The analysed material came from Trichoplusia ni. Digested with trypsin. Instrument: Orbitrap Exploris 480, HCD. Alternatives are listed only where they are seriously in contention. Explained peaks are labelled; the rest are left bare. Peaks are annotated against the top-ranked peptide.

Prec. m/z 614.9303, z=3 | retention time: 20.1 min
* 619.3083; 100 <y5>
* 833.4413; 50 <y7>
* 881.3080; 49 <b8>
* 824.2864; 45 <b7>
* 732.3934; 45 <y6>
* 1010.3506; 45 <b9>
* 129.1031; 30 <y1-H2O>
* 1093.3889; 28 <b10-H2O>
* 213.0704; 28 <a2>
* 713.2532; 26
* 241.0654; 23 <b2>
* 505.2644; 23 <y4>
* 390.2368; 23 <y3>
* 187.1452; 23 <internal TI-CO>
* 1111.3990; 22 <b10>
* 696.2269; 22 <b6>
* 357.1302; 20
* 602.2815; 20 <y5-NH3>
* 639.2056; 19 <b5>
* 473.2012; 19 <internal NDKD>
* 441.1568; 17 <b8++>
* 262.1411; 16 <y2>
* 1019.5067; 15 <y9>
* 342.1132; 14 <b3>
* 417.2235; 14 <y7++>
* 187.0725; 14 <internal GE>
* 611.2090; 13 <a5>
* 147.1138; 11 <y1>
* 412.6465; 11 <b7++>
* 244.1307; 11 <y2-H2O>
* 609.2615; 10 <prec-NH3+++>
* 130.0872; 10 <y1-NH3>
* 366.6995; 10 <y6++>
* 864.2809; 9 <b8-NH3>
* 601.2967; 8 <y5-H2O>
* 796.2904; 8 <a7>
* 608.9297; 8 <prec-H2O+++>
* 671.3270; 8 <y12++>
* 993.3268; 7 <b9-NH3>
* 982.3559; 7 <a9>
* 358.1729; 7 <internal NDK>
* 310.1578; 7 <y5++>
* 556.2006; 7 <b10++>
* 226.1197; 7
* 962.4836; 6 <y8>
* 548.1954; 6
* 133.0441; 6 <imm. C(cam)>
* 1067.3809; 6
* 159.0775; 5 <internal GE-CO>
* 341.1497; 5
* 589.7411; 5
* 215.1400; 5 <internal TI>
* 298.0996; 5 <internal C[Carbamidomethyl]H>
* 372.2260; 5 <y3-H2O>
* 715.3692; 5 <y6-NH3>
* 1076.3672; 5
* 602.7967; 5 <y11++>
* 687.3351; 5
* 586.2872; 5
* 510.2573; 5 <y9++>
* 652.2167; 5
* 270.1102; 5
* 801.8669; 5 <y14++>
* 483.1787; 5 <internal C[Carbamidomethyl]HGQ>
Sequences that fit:
* C[Pyro-carbamidomethyl]PTC[Carbamidomethyl]HGQGETINDKDK	0.75